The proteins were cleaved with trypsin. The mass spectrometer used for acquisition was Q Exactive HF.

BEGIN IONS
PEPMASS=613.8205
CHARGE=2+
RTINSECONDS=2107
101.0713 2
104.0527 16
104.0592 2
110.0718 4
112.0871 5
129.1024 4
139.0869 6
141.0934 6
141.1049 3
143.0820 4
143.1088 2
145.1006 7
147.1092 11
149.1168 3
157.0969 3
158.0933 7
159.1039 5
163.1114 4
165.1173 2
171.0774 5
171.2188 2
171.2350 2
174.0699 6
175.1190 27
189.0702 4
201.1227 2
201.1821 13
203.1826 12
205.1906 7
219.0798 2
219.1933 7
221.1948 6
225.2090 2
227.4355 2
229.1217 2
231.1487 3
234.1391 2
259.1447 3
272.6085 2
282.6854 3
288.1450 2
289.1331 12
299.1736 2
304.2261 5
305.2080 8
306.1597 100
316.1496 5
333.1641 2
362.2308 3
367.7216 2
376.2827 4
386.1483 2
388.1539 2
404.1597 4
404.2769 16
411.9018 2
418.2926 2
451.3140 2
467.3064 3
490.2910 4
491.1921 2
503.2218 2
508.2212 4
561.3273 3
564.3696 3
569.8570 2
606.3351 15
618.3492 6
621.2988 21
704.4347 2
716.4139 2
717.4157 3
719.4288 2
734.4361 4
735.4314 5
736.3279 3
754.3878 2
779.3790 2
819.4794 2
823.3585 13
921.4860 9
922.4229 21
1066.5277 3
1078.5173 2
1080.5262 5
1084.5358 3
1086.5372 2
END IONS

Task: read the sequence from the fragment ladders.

The precursor has m/z 613.8205 and charge 2+, which gives a neutral mass of 1225.626 Da.

y-ion ladder, read starting at the C-terminus, from H2O plus a proton (19.018):
y1 175.1190: +156.1012 = R
y2 306.1597: +131.0407 = M
y4 508.2212: +202.0615 = a gap, perhaps A + M, or D + S
y5 621.2988: +113.0776 = L/I
y6 736.3279: +115.0291 = D
y7 823.3585: +87.0306 = S
MH+ minus the last y ion: 403.28 = V with the terminal +304.21

b series from the N-terminal end, starting value H+ (1.007):
b1 404.2769: +403.2696 = V with the terminal +304.21
b3 606.3351: +202.0582 = a gap, perhaps A + M, or D + S
b4 719.4288: +113.0937 = L/I
b6 921.4860: +202.0572 = a gap, perhaps D + S
Mass difference, last b ion to MH+ minus H2O: 287.14 = a gap, perhaps M + R, or T + W

Sequence with mass gaps: (itraq8)-VSDL{202.0572}MR. Any L could be I.

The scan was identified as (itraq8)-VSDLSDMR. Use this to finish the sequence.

202.0572 = SD (calculated 202.059)
Calculated mass 1225.628 Da; observed 1225.626 Da.

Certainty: 99%
Ion assignments:
  104.0527 immonium M
  112.0871 immonium R-NH3
  158.0933 y1-NH3
  175.1190 y1
  201.1227 internal LS
  289.1331 y2-NH3
  306.1597 y2
  316.1496 internal SDL
  376.2827 a1
  404.1597 y3-NH3
  404.2769 b1
  491.1921 y4-NH3
  508.2212 y4
  606.3351 b3
  621.2988 y5
  719.4288 b4
  736.3279 y6
  823.3585 y7
  921.4860 b6